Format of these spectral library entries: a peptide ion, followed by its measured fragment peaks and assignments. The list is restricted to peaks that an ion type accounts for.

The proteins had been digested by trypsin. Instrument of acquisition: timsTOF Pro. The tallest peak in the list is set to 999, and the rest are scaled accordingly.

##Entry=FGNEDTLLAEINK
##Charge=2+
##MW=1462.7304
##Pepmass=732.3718
503.280   271 (y4) | 556.307   112 (y5-H2O) | 563.208   213 (b5) | 574.317   744 (y5) | 646.252   110 (b6-H2O)
687.398   999 (y6) | 723.853   318 (p-NH3^2) | 777.346   233 (b7) | 800.481   286 (y7) | 890.411   102 (b8)
901.531   619 (y8) | 1016.554   533 (y9) | 1145.588   148 (y10) | 1316.663   143 (y12)
END
P(correct): 0.99